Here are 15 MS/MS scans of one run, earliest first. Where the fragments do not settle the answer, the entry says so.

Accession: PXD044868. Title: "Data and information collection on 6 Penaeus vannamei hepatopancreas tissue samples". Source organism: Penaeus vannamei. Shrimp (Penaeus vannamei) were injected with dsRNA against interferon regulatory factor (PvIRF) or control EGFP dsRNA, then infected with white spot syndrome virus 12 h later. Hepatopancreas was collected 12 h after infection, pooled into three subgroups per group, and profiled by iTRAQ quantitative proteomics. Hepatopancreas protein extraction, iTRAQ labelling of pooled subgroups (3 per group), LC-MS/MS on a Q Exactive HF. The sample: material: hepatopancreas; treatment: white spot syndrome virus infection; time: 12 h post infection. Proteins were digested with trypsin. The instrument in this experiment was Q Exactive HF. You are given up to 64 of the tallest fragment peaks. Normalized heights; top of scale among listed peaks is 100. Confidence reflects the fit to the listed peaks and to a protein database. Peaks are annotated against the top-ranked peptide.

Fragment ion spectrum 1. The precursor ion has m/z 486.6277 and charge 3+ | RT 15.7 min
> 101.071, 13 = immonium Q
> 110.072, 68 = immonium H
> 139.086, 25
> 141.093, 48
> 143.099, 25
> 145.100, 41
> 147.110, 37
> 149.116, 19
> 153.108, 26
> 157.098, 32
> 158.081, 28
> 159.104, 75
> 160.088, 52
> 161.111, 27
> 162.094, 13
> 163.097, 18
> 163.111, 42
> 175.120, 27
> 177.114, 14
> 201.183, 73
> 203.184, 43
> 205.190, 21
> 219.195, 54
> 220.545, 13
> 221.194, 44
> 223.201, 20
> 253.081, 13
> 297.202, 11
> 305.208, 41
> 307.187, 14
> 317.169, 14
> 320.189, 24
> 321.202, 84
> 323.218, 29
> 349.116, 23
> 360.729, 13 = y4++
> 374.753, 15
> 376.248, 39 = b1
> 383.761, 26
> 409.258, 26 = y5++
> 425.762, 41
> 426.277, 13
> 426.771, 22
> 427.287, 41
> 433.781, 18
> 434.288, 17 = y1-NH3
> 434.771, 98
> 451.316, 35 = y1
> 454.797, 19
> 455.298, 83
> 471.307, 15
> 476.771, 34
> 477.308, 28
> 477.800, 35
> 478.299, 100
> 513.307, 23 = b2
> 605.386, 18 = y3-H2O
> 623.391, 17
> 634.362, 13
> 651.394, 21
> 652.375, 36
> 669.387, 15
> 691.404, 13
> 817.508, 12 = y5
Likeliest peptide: [iTRAQ8plex]-AHQPPTAK[iTRAQ8plex] (prob. 0.85) or another sequence or form (prob. 0.15)
Theoretical neutral mass: 1456.8612 Da
Explained intensity: 13%
Cleavages seen: 5 of 7
Precursor neutral mass: 1456.861 Da

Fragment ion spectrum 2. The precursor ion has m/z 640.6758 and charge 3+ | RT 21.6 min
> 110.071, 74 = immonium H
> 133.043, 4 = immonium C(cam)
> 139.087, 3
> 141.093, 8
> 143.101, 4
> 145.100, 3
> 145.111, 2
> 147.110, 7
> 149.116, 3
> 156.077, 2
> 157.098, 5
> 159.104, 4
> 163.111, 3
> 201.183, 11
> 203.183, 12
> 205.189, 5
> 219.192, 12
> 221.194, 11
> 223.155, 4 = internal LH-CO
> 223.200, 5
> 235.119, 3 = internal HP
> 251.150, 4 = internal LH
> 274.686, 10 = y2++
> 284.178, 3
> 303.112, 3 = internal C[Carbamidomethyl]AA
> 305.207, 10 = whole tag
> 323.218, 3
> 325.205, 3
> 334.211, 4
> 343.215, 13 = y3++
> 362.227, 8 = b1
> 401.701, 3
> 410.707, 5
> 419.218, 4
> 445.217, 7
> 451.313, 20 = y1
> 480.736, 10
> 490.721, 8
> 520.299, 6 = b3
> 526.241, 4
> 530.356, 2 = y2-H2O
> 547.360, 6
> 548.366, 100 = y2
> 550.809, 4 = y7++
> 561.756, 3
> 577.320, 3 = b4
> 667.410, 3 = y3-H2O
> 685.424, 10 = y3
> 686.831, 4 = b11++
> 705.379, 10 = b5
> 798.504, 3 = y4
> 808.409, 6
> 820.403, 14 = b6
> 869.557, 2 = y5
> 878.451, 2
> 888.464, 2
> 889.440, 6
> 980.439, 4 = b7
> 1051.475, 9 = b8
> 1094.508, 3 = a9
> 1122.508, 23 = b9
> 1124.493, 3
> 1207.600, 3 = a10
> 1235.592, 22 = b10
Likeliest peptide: [iTRAQ8plex]-GGTGQN[Deamidated]C[Carbamidomethyl]AALHPK[iTRAQ8plex] (prob. 0.99)
Theoretical neutral mass: 1919.0145 Da
Explained intensity: 68%
Cleavages seen: 11 of 12
Precursor neutral mass: 1919.006 Da

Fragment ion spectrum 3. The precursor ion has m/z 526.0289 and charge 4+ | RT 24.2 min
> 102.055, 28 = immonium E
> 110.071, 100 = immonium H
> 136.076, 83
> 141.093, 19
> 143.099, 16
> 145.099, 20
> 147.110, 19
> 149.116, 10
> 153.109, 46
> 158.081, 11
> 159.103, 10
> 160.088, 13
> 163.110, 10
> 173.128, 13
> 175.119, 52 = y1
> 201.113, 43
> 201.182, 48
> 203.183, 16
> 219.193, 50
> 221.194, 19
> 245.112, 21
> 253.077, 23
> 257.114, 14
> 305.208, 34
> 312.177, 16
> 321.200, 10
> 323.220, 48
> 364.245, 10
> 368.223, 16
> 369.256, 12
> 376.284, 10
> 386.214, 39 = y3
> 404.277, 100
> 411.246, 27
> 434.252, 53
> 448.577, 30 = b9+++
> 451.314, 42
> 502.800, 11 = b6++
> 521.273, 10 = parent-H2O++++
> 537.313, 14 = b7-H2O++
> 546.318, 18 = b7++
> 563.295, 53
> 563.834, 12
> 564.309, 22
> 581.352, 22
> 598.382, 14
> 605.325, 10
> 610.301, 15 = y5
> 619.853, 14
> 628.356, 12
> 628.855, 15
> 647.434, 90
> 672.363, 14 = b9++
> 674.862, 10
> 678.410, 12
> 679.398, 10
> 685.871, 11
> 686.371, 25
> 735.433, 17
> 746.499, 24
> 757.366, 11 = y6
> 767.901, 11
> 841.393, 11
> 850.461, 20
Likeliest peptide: [iTRAQ8plex]-RTELTVSHDFSHPNR as its M+1 isotope (prob. 0.35) or another sequence or form (prob. 0.65)
Precursor neutral mass: 2100.086 Da (M+1 peak)

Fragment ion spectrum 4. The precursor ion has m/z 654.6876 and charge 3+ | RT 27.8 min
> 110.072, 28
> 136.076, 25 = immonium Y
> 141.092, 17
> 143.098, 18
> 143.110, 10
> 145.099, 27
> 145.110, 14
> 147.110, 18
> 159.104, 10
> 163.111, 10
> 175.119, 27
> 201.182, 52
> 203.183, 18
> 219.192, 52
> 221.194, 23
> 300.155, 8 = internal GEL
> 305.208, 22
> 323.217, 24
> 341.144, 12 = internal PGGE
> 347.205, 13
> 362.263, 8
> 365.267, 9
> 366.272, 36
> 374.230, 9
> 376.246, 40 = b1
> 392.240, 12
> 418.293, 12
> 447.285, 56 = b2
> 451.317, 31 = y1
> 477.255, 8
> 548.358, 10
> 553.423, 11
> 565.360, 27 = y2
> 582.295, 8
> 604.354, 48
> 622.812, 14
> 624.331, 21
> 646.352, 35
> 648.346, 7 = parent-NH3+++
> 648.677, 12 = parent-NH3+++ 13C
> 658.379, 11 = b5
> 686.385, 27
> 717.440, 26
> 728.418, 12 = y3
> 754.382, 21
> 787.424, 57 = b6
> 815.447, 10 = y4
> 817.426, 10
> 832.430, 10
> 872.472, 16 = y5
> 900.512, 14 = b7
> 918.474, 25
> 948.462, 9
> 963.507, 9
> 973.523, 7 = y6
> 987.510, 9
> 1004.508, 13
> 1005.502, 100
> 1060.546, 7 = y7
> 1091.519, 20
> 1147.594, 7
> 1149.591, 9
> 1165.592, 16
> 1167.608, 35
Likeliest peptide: [iTRAQ8plex]-AAPGGELSTGSYNK[iTRAQ8plex] as its M+2 isotope (prob. 0.99)
Theoretical neutral mass: 1959.0523 Da
Explained intensity: 27%
Cleavages seen: 11 of 13
Precursor neutral mass: 1961.041 Da (M+2 peak)

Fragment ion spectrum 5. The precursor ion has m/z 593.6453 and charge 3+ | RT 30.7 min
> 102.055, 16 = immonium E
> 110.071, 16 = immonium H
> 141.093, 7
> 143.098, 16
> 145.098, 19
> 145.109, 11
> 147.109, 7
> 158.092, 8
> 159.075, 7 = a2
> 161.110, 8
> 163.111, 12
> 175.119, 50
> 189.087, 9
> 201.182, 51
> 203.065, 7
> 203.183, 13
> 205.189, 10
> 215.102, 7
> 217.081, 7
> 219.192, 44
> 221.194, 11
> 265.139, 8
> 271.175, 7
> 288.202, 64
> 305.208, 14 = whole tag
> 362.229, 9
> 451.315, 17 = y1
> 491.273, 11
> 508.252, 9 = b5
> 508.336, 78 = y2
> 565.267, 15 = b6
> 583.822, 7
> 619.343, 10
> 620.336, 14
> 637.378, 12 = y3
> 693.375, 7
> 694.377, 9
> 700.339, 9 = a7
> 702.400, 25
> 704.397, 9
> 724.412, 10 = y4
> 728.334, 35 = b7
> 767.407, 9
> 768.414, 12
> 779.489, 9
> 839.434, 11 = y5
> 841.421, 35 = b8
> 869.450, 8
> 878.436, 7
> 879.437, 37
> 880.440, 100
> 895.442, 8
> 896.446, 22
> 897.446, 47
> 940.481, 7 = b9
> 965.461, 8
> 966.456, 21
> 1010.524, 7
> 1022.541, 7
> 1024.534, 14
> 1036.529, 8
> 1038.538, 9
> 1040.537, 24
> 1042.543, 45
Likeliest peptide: DAIAHGYIVDSEGK[iTRAQ8plex] (prob. 0.99)
Theoretical neutral mass: 1777.9153 Da
Explained intensity: 25%
Cleavages seen: 9 of 13
Precursor neutral mass: 1777.914 Da

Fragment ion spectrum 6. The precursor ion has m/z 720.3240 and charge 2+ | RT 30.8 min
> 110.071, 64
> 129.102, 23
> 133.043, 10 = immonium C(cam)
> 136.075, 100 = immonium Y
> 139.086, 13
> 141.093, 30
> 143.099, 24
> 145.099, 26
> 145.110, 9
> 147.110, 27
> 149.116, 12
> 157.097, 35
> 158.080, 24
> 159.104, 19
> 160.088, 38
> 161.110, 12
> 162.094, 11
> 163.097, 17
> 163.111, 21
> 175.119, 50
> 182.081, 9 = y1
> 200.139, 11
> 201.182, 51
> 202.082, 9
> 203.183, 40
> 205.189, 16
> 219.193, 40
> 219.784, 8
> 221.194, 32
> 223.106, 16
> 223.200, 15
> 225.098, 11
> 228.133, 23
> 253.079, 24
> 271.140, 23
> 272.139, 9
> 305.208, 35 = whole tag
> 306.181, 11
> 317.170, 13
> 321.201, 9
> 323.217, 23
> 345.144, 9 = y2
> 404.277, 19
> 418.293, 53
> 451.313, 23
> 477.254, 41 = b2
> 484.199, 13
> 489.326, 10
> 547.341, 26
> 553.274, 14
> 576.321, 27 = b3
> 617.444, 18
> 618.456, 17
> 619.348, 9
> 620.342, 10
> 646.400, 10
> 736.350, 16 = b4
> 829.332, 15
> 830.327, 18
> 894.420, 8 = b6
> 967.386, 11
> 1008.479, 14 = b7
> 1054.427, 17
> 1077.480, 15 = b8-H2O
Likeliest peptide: [iTRAQ8plex]-GDVC[Carbamidomethyl]TGNSYY (prob. 0.85) or another sequence or form (prob. 0.15)
Theoretical neutral mass: 1438.6341 Da
Explained intensity: 20%
Cleavages seen: 7 of 9
Precursor neutral mass: 1438.633 Da

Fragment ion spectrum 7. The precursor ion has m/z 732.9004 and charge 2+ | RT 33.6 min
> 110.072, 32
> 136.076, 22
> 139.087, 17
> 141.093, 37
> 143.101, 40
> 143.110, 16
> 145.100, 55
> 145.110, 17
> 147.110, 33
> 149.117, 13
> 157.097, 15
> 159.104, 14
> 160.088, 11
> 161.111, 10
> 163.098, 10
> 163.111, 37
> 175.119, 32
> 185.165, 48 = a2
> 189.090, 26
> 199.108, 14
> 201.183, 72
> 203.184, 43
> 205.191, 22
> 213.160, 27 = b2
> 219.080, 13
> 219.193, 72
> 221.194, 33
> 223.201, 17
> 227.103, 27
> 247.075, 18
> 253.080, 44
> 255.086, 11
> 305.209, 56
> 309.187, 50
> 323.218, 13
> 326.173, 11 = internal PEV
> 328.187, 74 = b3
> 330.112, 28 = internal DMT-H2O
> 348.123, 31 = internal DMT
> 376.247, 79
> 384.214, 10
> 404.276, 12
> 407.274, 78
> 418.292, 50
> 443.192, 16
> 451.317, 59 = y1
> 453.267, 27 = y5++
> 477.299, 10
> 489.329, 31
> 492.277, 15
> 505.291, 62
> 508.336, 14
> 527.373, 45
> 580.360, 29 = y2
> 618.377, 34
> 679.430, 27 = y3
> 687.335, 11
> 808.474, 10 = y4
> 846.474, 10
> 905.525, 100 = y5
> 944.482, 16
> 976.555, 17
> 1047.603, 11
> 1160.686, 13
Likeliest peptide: LVDMTPEVEK[iTRAQ8plex] (prob. 0.99)
Theoretical neutral mass: 1463.7848 Da
Explained intensity: 24%
Cleavages seen: 7 of 9
Precursor neutral mass: 1463.786 Da

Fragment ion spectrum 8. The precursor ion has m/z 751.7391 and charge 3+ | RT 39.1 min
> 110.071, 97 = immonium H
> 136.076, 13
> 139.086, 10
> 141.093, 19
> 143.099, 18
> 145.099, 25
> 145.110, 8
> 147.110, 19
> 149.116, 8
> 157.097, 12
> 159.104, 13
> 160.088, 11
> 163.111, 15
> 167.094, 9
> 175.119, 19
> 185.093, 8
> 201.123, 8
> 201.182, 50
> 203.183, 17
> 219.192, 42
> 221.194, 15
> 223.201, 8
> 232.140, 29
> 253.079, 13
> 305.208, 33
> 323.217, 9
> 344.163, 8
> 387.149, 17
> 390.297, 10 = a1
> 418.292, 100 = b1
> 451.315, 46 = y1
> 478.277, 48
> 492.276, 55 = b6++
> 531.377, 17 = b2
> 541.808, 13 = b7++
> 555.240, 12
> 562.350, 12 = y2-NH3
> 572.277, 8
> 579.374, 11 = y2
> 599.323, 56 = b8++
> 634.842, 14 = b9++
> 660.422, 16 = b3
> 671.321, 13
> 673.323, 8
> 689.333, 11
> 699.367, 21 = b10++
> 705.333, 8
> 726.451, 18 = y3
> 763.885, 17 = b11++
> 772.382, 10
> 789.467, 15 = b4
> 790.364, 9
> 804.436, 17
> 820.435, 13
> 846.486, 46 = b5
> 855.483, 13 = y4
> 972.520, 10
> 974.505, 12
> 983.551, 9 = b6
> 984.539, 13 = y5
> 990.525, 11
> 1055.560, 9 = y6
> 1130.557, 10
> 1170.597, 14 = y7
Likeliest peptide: [iTRAQ8plex]-LIEEGHVDAEEFQK[iTRAQ8plex] as its M+1 isotope (prob. 0.99)
Theoretical neutral mass: 2251.1946 Da
Explained intensity: 49%
Cleavages seen: 13 of 13
Precursor neutral mass: 2252.195 Da (M+1 peak)

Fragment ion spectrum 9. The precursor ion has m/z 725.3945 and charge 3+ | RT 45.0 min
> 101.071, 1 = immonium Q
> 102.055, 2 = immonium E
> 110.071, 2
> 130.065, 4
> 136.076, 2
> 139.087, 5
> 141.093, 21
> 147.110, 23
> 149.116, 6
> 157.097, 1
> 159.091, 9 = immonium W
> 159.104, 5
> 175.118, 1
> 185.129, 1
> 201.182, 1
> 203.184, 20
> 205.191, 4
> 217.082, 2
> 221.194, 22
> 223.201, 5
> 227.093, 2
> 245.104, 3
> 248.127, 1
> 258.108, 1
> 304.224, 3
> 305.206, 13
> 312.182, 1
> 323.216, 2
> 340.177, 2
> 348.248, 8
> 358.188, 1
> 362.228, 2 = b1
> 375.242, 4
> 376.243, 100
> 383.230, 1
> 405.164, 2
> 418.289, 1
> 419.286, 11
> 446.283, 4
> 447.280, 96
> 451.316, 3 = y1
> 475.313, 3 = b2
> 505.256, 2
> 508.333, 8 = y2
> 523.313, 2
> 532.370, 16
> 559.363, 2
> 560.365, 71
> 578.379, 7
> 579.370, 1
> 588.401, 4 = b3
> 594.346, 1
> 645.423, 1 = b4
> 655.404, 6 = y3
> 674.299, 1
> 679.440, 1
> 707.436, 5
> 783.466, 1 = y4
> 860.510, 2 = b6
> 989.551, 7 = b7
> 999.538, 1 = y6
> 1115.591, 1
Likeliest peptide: [iTRAQ8plex]-GLIGSQEWSEQFGK[iTRAQ8plex] (prob. 0.90)
Theoretical neutral mass: 2173.1629 Da
Explained intensity: 9%
Cleavages seen: 11 of 13
Precursor neutral mass: 2173.162 Da

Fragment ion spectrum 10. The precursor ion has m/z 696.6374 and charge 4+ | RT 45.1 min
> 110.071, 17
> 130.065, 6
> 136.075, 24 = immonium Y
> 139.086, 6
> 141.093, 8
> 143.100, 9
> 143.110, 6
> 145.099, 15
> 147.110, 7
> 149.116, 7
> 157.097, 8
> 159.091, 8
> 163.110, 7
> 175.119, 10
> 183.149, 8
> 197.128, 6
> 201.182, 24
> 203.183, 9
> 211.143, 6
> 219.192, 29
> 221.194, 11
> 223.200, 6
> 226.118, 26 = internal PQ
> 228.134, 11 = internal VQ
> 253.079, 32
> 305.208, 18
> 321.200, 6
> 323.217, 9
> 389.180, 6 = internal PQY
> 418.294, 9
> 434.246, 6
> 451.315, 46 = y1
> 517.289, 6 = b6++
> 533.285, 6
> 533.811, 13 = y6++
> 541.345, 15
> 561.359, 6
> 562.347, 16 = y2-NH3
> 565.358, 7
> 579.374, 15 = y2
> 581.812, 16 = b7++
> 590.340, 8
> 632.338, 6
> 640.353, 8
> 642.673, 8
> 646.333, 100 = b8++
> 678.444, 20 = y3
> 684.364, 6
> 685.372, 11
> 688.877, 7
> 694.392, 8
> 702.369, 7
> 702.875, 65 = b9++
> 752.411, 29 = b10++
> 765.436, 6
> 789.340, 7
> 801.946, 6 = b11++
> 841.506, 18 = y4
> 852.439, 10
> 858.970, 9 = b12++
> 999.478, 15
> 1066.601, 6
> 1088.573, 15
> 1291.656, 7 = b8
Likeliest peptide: [iTRAQ8plex]-RLQAMEEEIVVNPQYVQK[iTRAQ8plex] as its M+1 isotope (prob. 0.90) or [iTRAQ8plex]-RLQAMEEEIVVN[Deamidated]PQYVQK[iTRAQ8plex] (prob. 0.10)
Deamidation and a 13C precursor both add about 1 Da.
Theoretical neutral mass: 2781.5309 Da
Explained intensity: 49%
Cleavages seen: 11 of 17
Precursor neutral mass: 2782.520 Da (M+1 peak)

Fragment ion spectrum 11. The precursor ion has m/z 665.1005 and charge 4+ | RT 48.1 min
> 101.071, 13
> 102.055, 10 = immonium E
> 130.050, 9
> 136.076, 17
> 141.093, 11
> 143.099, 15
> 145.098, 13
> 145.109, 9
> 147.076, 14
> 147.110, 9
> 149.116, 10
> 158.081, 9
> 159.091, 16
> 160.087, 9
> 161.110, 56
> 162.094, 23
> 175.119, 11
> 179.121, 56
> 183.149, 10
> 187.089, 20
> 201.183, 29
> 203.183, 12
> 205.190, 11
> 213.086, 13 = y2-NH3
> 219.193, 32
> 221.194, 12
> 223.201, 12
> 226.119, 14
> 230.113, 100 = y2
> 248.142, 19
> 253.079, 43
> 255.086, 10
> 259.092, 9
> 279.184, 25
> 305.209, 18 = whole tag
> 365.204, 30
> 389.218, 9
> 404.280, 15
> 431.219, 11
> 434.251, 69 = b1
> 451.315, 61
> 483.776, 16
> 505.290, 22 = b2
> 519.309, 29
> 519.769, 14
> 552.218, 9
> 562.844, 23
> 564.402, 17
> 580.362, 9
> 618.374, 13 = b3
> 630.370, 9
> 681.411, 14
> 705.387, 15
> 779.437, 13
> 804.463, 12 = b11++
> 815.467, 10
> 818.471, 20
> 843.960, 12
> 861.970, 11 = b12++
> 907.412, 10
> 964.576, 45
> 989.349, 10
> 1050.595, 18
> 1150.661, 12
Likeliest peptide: [iTRAQ8plex]-EALGGADSGLK[iTRAQ8plex]DFESATGIPN (prob. 0.85) or another sequence or form (prob. 0.15)
Theoretical neutral mass: 2656.3805 Da
Explained intensity: 21%
Cleavages seen: 6 of 20
Precursor neutral mass: 2656.373 Da

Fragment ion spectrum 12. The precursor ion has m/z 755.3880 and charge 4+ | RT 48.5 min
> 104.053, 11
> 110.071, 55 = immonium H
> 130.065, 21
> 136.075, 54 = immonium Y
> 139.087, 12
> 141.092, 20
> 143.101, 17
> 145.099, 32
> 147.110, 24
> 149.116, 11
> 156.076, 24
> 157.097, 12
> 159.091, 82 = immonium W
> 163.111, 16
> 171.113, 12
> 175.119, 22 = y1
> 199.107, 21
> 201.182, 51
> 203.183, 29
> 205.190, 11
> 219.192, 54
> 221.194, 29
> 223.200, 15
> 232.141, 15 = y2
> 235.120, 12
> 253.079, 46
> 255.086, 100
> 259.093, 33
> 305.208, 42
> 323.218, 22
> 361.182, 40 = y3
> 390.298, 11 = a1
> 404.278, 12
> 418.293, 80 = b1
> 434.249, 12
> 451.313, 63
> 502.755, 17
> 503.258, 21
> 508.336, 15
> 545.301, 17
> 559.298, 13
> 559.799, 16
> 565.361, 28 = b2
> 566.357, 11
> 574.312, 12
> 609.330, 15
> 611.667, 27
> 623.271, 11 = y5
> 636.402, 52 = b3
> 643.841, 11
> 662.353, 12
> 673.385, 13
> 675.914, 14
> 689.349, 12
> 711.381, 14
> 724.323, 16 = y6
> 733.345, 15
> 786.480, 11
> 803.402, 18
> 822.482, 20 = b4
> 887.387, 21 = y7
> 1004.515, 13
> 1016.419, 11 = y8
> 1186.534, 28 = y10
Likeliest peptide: [iTRAQ8plex]-IFAWPHK[iTRAQ8plex]DNNGIEYTFDEGR as its M+1 isotope (prob. 0.45) or [iTRAQ8plex]-IFAWPHK[iTRAQ8plex]DNN[Deamidated]GIEYTFDEGR (prob. 0.40) or [iTRAQ8plex]-IFAWPHK[iTRAQ8plex]DN[Deamidated]NGIEYTFDEGR (prob. 0.05)
Precursor neutral mass: 3017.523 Da (M+1 peak)

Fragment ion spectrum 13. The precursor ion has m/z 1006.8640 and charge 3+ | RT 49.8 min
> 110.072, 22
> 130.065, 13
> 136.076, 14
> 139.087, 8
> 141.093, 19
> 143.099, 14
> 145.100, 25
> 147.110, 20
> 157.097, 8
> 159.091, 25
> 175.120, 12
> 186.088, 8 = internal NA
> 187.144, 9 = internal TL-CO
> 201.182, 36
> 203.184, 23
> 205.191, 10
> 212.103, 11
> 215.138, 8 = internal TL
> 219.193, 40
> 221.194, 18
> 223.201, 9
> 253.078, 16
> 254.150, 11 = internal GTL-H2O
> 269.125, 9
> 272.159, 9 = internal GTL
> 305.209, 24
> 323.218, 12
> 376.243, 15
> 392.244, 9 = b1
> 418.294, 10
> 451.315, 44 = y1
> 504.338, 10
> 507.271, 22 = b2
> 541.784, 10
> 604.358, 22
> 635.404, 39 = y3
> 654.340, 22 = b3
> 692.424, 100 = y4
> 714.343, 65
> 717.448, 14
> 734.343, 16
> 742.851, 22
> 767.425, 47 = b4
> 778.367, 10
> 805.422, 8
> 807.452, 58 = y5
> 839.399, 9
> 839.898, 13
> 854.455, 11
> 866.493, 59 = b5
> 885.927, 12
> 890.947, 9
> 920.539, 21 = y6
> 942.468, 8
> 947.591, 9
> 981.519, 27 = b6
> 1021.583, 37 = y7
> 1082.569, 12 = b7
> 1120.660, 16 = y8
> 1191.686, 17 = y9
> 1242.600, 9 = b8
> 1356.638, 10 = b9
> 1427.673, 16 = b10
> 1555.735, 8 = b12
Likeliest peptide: [iTRAQ8plex]-SDFIVDTC[Carbamidomethyl]NAGAGTLAVTIDGPSK[iTRAQ8plex] as its M+1 isotope (prob. 0.99)
Theoretical neutral mass: 3016.5637 Da
Explained intensity: 48%
Cleavages seen: 19 of 23
Precursor neutral mass: 3017.570 Da (M+1 peak)

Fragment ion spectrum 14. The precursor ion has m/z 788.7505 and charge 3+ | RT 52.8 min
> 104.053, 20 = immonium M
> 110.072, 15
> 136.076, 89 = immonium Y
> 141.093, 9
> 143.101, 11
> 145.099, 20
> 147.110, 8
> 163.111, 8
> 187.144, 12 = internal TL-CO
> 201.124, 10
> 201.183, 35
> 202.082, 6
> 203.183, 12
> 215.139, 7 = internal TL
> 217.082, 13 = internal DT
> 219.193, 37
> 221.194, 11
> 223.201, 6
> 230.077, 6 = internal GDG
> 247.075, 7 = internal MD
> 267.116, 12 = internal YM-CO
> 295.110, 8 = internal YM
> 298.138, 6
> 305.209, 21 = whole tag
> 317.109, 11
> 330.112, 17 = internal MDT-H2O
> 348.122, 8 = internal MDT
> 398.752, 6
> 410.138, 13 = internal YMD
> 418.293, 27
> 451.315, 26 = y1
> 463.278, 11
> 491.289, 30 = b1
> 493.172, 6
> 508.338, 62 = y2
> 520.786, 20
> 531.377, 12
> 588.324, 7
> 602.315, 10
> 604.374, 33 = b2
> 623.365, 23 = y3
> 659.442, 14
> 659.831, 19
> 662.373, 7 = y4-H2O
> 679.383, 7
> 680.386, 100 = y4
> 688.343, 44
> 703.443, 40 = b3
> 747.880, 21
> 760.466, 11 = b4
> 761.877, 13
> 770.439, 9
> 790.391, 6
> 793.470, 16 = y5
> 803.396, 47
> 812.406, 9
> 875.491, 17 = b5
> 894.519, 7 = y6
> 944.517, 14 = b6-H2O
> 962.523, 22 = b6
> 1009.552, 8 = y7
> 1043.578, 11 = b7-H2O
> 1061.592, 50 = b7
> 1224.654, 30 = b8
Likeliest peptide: [iTRAQ8plex]-WLVGN[Deamidated]SVYMDTLGDGK[iTRAQ8plex] (prob. 0.99)
Theoretical neutral mass: 2363.2293 Da
Explained intensity: 60%
Cleavages seen: 15 of 15
Precursor neutral mass: 2363.230 Da

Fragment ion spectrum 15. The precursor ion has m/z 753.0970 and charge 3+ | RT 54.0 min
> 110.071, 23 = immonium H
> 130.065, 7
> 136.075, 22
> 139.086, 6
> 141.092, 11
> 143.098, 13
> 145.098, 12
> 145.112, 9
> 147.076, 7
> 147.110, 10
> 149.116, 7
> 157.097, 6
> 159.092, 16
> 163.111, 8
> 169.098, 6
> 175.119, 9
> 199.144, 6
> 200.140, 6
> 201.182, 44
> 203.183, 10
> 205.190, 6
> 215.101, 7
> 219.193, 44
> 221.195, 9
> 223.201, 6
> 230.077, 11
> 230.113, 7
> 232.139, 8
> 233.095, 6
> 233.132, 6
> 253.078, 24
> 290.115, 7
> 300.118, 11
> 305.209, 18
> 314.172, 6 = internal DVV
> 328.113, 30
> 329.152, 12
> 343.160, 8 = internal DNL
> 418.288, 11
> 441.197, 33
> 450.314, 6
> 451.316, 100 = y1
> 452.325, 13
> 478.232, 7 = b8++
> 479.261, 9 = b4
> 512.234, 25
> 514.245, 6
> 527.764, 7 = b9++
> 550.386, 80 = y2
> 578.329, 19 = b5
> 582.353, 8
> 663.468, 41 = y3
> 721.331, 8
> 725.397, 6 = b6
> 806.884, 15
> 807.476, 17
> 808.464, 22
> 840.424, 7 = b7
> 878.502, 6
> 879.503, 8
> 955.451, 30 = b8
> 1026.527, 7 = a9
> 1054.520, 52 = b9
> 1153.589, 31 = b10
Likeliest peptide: ILDHVFDDVVVDNLIVK[iTRAQ8plex] (prob. 0.99)
Theoretical neutral mass: 2256.2672 Da
Explained intensity: 42%
Cleavages seen: 10 of 16
Precursor neutral mass: 2256.269 Da